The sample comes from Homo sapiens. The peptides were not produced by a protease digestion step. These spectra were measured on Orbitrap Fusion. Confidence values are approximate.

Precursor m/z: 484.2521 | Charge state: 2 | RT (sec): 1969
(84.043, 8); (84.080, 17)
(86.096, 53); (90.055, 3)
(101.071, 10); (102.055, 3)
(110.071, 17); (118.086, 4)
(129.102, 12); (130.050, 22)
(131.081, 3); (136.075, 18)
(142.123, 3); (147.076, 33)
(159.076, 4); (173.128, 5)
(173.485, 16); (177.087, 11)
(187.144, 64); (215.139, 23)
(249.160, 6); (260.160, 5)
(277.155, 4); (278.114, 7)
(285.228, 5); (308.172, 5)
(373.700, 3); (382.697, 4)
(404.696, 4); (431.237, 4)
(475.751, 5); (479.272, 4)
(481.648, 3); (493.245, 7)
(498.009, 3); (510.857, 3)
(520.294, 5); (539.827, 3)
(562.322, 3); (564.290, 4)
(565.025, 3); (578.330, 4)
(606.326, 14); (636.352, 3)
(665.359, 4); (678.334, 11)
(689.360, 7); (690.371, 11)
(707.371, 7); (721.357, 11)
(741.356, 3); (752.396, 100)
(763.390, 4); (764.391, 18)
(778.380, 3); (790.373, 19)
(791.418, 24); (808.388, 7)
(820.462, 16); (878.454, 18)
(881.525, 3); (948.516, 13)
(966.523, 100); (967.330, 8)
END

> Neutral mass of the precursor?
From (m/z − 1.00728) × 2 we get 966.490 Da.

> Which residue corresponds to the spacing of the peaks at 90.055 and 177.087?
A gap of 87.032 fits serine (S), residue mass 87.032.

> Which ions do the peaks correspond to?
86.096 -> immonium L/I | 90.055 -> y(1) | 110.071 -> immonium H | 159.076 -> y(2)-H2O | 177.087 -> y(2) | 308.172 -> b(3) | 564.290 -> b(6) | 678.334 -> b(7) | 791.418 -> b(8) | 878.454 -> b(9)

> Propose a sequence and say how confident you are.
1. GLHANANLSA - 99%

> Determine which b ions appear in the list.
b3, b6, b7, b8 and b9.

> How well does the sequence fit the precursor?
theoretical_mz=484.2514; error=+1.4 ppm.

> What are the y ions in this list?
y1 and y2.